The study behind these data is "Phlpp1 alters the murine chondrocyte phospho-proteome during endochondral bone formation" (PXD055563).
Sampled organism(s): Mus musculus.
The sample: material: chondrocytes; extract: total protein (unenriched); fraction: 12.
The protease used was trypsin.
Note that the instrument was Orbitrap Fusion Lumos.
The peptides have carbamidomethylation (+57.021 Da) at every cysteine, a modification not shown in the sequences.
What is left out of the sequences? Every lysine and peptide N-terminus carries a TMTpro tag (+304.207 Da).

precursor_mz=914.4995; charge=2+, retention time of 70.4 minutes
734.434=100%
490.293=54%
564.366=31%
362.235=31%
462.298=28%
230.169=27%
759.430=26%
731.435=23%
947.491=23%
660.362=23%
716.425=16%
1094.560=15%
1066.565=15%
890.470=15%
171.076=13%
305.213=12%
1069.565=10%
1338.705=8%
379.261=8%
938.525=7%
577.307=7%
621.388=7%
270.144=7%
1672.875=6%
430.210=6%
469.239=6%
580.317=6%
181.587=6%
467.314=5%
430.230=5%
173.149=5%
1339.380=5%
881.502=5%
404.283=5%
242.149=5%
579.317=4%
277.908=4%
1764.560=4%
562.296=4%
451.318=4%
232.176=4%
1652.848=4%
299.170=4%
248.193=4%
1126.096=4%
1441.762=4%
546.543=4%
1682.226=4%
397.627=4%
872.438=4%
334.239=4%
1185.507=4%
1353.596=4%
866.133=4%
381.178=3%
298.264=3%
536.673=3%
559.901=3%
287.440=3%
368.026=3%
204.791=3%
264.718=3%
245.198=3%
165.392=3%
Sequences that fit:
1) GQP(+15.99)GVMGFP(+15.99)GP(+15.99)K (75%)
Peak annotations:
* 734.43 = y4
* 490.29 = b2
* 564.37 = y2
* 362.24 = b1
* 462.30 = a2
* 759.43 = b5
* 731.44 = a5
* 947.49 = b7
* 660.36 = b4
* 716.43 = y4-18
* 1094.56 = b8
* 1066.57 = a8
* 890.47 = b6
* 171.08 = internal P(+15.99)G
* 305.21 = intact tag
* 1069.57 = y7
* 1338.71 = y10
* 938.53 = y6
* 621.39 = y3
* 270.14 = internal P(+15.99)GV
* 881.50 = y5
* 451.32 = y1
* 334.24 = a1